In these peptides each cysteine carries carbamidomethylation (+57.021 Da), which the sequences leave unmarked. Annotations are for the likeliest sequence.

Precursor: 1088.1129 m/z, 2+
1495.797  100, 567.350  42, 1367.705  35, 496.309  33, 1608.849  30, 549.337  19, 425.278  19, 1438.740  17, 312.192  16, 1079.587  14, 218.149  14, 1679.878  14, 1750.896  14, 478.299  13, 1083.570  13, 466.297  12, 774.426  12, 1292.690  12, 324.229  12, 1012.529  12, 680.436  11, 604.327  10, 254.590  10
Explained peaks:
218.149,y2 +AK
604.327,y6
774.426,y8 +AV
1012.529,y10 +TH
1083.570,y11 +A
1367.705,y14 +GNL
1438.740,y15 +A
1495.797,y16 +G
1608.849,y17 +L
1679.878,y18 +A
312.192,b3 +TPL
425.278,b4 +L
496.309,b5 +A
567.350,b6 +A
680.436,b7 +L
1292.690,y13-H2O
478.299,b5-H2O
549.337,b6-H2O
1079.587,p-NH3++
324.229,int(PLL)
466.297,int(PLLAA)
Suggested sequence: TPLLAALGAGNLATHAVTDAVAK
ID confidence: 99%
Modified residues: none | Formula: C96H163N27O30 | Calculated monoisotopic mass: 2174.2059 Da | Precursor error: +2.4 ppm | Cleavages seen: 12 of 22 | From protein: Membrane spanning protein (RAM_02195, A0A9R0NQV5) | Species: Amycolatopsis mediterranei | Precursor neutral mass: 2174.211 Da | Stretches of unproven order: T1-L3, G10-L12, T14-H15, A16-V17, T18-V21, A22-K23

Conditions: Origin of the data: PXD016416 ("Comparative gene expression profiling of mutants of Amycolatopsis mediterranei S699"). Organism of origin: Amycolatopsis mediterranei S699. Sample details: material: cells. Digestion of the proteins employed trypsin. Acquisition instrument: Q Exactive.